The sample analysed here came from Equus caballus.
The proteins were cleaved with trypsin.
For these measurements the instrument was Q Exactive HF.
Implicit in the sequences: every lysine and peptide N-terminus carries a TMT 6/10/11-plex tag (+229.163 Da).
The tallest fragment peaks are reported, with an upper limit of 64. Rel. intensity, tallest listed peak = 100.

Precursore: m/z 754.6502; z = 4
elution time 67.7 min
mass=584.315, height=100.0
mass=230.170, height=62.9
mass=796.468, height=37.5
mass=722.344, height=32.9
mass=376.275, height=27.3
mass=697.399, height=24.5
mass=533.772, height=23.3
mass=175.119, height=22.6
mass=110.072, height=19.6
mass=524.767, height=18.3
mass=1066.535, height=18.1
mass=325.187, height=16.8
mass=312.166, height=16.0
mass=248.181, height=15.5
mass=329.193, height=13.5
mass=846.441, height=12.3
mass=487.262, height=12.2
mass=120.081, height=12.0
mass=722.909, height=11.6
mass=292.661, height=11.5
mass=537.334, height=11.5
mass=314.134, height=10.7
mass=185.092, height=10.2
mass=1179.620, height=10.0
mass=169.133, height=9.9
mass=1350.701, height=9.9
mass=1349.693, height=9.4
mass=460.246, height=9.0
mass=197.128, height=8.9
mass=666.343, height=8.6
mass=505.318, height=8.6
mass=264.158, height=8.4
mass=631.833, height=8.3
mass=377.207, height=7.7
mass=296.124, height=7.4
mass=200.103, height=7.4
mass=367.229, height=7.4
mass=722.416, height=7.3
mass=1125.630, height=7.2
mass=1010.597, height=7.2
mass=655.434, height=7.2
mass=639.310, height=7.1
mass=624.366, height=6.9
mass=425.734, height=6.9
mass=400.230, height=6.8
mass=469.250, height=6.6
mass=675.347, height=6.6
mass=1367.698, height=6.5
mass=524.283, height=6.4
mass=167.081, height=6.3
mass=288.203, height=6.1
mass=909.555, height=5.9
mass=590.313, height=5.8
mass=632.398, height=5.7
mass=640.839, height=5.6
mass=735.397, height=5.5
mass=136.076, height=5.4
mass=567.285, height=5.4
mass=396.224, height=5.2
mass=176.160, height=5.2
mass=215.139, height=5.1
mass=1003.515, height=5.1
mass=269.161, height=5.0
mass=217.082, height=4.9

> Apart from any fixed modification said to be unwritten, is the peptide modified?
No, none to report.

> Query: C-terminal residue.
R = arginine.

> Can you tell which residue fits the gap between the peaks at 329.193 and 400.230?
With a residue mass of 71.037, alanine (A) matches the gap of 71.037.

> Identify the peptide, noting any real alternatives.
HGLSEPSEITSPVQAQDTIVIPSAPGR, probability 99%

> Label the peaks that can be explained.
110.072	H immonium
167.081	int(PS-H2O)
169.133	int(PV-CO)
175.119	y1
185.092	int(PS)
197.128	int(PV)
200.103	int(QA)
215.139	int(IT)
217.082	int(SE)
230.170	intact tag
292.661	y6^2
296.124	int(SEP-H2O)
312.166	y3-NH3
314.134	int(SEP)
325.187	int(PVQ)
329.193	y3
367.229	b1
377.207	b5^2
396.224	int(PVQA)
400.230	y4
425.734	b6^2
460.246	b7-H2O^2
469.250	b7^2
487.262	y5
524.283	int(PVQAQ)
524.767	b8-H2O^2
533.772	b8^2
537.334	b3
567.285	y6-NH3
584.315	y6
590.313	b9^2
624.366	b4
631.833	b10-H2O^2
639.310	int(PVQAQD)
640.839	b10^2
675.347	b11-H2O^2
697.399	y7
735.397	b5-H2O
796.468	y8
846.441	b14^2
909.555	y9
1010.597	y10
1066.535	b8
1125.630	y11
1179.620	b9
1349.693	b11-H2O
1350.701	b11-H2O iso1
1367.698	b11